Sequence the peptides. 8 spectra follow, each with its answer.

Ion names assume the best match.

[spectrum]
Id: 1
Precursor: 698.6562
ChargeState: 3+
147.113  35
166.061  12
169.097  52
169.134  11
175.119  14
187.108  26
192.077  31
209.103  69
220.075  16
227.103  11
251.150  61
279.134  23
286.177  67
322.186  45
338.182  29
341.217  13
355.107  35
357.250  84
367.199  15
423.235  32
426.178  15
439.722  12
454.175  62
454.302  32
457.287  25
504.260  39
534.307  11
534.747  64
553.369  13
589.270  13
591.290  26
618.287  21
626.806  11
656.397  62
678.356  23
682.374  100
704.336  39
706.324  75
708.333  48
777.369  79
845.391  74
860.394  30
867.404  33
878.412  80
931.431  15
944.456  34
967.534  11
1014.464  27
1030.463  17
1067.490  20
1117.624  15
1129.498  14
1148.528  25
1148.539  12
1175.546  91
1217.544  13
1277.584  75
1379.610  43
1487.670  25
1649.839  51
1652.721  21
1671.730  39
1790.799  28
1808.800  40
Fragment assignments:
m/z 147.113: y1+
m/z 187.108: y2-NH3+
m/z 209.103: b2+
m/z 322.186: b3+
m/z 367.199: y3+
m/z 423.235: b4+
m/z 439.722: b8++
m/z 504.260: y4+
m/z 704.336: y6+
m/z 867.404: y7+
m/z 1014.464: y8+
m/z 1129.498: y9+
m/z 1671.730: y14+
Hits:
* AHLTPEQTSDFYAEHYGK [0.99]

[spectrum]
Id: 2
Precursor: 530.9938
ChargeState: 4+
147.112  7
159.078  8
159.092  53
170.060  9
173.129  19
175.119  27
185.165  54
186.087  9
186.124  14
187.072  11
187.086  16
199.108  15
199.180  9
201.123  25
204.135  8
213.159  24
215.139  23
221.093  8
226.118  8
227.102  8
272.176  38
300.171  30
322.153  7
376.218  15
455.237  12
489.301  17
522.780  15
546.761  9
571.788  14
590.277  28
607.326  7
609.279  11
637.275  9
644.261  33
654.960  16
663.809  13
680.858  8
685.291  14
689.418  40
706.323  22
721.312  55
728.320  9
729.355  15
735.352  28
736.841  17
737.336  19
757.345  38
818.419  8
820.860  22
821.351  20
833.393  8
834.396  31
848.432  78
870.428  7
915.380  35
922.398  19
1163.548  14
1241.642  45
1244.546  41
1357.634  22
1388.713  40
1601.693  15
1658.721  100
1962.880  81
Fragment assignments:
m/z 147.112: y1+
m/z 159.092: imm W
m/z 186.124: y2-H2O+
m/z 204.135: y2+
m/z 272.176: a2+
m/z 300.171: b2+
m/z 455.237: y4+
m/z 685.291: y6+
m/z 728.320: y13-NH3++
m/z 736.841: y13++
m/z 737.336: y13++ M+1
m/z 820.860: y15-H2O++
m/z 821.351: y15-NH3++
m/z 915.380: y8+
m/z 1244.546: y11+
m/z 1357.634: y12+
m/z 1601.693: y14+
m/z 1658.721: y15+
Hits:
* IWYGEDLSNKTEDDNHGK [0.99]

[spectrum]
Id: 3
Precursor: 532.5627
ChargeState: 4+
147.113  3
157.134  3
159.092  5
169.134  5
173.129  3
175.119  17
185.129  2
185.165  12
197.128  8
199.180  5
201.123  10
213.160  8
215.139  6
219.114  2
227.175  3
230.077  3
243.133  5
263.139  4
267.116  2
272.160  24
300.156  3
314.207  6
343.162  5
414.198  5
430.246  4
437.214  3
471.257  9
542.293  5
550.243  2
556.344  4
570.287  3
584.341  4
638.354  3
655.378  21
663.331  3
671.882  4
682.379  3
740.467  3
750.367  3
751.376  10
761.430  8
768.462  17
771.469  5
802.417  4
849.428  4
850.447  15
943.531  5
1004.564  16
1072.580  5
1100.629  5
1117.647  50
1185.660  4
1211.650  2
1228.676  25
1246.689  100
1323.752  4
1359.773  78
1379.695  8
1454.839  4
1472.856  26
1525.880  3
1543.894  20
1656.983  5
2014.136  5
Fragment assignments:
m/z 157.134: internal IA-CO
m/z 169.134: internal PV-CO
m/z 173.129: internal LS-CO
m/z 175.119: y1+
m/z 185.129: internal IA
m/z 197.128: internal PV
m/z 199.180: internal LL-CO
m/z 201.123: internal LS
m/z 215.139: internal LE-CO
m/z 227.175: internal LL
m/z 230.077: internal ND
m/z 243.133: internal LE
m/z 300.156: internal DIA
m/z 343.162: internal NDI
m/z 414.198: internal NDIA
m/z 437.214: y3+
m/z 471.257: b4+
m/z 556.344: a5+
m/z 584.341: b5+
m/z 638.354: b6-NH3+
m/z 655.378: b6+
m/z 671.882: y11-NH3++
m/z 740.467: a7+
m/z 761.430: y6+
m/z 768.462: b7+
m/z 943.531: y16++
m/z 1004.564: y8+
m/z 1100.629: y9-NH3+
m/z 1117.647: y9+
m/z 1228.676: y10-H2O+
m/z 1246.689: y10+
m/z 1359.773: y11+
m/z 1454.839: y12-H2O+
m/z 1472.856: y12+
m/z 1525.880: y13-H2O+
m/z 1543.894: y13+
m/z 1656.983: y14+
m/z 2014.136: y17+
Hits:
* IKNDIALLELSRPVKFDR [0.99]

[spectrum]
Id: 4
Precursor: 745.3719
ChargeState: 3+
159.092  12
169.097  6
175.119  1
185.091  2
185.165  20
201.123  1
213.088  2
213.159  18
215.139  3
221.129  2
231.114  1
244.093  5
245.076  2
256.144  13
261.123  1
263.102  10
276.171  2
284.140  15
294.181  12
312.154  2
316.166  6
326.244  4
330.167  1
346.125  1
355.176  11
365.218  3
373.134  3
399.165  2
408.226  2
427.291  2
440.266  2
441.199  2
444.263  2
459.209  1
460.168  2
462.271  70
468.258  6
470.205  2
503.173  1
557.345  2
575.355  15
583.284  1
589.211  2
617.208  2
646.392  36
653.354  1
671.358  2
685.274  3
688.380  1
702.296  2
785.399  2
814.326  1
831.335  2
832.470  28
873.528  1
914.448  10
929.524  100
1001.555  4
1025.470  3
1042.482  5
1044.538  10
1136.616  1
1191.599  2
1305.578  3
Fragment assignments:
m/z 159.092: imm W
m/z 169.097: internal PA
m/z 185.091: internal DP-CO
m/z 185.165: a2+
m/z 213.088: internal DP
m/z 213.159: b2+
m/z 215.139: internal LT
m/z 244.093: internal EN
m/z 245.076: internal DE
m/z 256.144: internal PW-CO
m/z 263.102: internal FD
m/z 276.171: y2-H2O+
m/z 284.140: internal PW
m/z 294.181: y2+
m/z 312.154: internal LTD-H2O
m/z 316.166: internal PAF
m/z 326.244: b3+
m/z 330.167: internal LTD
m/z 346.125: internal TDE
m/z 355.176: internal PWA
m/z 365.218: y3+
m/z 373.134: internal ENE
m/z 399.165: internal DPW
m/z 408.226: y7-NH3++
m/z 427.291: b4+
m/z 444.263: y4-H2O+
m/z 459.209: internal LTDE
m/z 460.168: internal TDEN
m/z 462.271: y4+
m/z 468.258: internal PWAL
m/z 470.205: internal DPWA
m/z 575.355: y5+
m/z 646.392: y6+
m/z 653.354: b6-H2O+
m/z 671.358: b6+
m/z 785.399: b7+
m/z 832.470: y7+
m/z 914.448: b8+
m/z 929.524: y8+
m/z 1025.470: b9-H2O+
m/z 1305.578: b11+
Hits:
* LVLTDENEEFDPWALPAFK [0.99]

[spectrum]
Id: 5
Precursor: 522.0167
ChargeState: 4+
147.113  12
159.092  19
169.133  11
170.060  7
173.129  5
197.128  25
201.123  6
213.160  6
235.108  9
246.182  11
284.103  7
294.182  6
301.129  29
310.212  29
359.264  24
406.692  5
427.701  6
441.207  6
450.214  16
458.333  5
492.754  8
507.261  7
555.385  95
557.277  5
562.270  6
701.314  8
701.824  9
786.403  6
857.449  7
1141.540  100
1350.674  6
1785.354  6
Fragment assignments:
m/z 147.113: y1+
m/z 169.133: internal PV-CO
m/z 173.129: internal SI-CO
m/z 197.128: internal PV
m/z 201.123: internal SI
m/z 213.160: internal VL
m/z 246.182: y2+
m/z 301.129: b2+
m/z 310.212: internal PVL
m/z 359.264: y3+
m/z 406.692: b6++
m/z 441.207: b7-H2O++
m/z 450.214: b7++
m/z 458.333: y4+
m/z 555.385: y5+
m/z 562.270: b9-H2O++
m/z 701.314: b11++
m/z 1141.540: b9+
Hits:
* YHLNFHSIEMEEPVLVK [0.99]

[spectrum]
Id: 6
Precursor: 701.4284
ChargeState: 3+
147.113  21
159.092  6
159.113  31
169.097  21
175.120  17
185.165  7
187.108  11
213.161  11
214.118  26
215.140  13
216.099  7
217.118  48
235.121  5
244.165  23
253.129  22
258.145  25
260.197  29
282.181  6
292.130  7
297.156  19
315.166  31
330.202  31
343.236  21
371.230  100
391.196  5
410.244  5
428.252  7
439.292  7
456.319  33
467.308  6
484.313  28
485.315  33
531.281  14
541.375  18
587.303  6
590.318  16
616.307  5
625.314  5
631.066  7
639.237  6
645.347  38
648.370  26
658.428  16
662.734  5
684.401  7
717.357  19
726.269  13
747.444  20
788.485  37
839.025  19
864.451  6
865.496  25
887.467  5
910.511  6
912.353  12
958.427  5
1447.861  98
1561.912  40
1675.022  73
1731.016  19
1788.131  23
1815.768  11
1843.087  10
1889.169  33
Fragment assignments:
m/z 147.113: y1+
m/z 214.118: b2+
m/z 260.197: y2+
m/z 282.181: internal IPA
m/z 297.156: b3-H2O+
m/z 315.166: b3+
m/z 410.244: b4-H2O+
m/z 428.252: b4+
m/z 541.375: y5+
m/z 788.485: y15++
m/z 865.496: b17++
m/z 1447.861: y14+
m/z 1561.912: b15+
m/z 1675.022: y16+
m/z 1788.131: y17+
m/z 1843.087: b18+
m/z 1889.169: y18+
Hits:
* VNTLVKPRPPSATSIPAILK [0.90]

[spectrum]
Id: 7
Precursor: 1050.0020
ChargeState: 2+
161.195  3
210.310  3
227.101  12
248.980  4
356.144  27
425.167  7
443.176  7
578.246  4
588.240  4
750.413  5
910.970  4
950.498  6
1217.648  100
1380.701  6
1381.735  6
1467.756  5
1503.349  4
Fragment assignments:
m/z 227.101: internal PE
m/z 356.144: internal PEE
m/z 443.176: internal PEES
m/z 750.413: y6+
m/z 950.498: y8+
m/z 1217.648: y11+
m/z 1380.701: y12+
m/z 1467.756: y13+
Hits:
* EFPEESYPGIEAYLELGR [0.90]

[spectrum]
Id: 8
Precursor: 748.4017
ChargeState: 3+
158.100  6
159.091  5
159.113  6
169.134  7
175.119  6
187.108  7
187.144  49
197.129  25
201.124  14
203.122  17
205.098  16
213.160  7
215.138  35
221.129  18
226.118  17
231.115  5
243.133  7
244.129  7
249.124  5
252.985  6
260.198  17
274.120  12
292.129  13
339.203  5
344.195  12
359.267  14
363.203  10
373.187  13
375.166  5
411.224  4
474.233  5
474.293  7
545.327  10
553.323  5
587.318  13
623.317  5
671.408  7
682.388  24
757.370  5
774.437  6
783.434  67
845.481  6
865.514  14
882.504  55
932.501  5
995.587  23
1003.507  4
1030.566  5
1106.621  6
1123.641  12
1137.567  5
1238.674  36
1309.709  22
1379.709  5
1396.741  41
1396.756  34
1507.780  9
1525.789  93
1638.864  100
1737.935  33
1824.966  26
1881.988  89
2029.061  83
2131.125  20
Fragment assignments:
m/z 159.113: internal SV-CO
m/z 187.108: internal SV
m/z 187.144: a2+
m/z 197.129: b2-H2O+
m/z 201.124: internal VT
m/z 205.098: internal FG
m/z 213.160: internal VL
m/z 215.138: b2+
m/z 221.129: internal TF-CO
m/z 226.118: internal GSV-H2O
m/z 231.115: internal TF-H2O
m/z 243.133: internal LE
m/z 244.129: internal GSV
m/z 249.124: internal TF
m/z 260.198: y2+
m/z 274.120: internal FGS-H2O
m/z 292.129: internal FGS
m/z 344.195: b3-H2O+
m/z 359.267: y3+
m/z 474.293: y4+
m/z 545.327: y5+
m/z 553.323: y10-H2O++
m/z 587.318: b6-H2O+
m/z 682.388: y6+
m/z 783.434: y7+
m/z 882.504: y8+
m/z 932.501: y18-H2O++
m/z 995.587: y9+
m/z 1106.621: y10-NH3+
m/z 1123.641: y10+
m/z 1238.674: y11+
m/z 1309.709: y12+
m/z 1379.709: y13-NH3+
m/z 1396.741: y13+
m/z 1507.780: y14-H2O+
m/z 1525.789: y14+
m/z 1638.864: y15+
m/z 1737.935: y16+
m/z 1824.966: y17+
m/z 1881.988: y18+
m/z 2029.061: y19+
Hits:
* LTFGSVLESADQIVTHADVLK [0.99]

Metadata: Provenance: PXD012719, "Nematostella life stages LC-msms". The material is from Nematostella vectensis. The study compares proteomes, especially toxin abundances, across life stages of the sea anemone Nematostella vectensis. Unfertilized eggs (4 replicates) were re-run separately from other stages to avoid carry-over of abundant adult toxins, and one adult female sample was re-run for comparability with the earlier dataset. Digestion protease: trypsin. The instrument used was Q Exactive. Processing: isotope clusters collapsed and converted to charge 1; other peaks left as measured.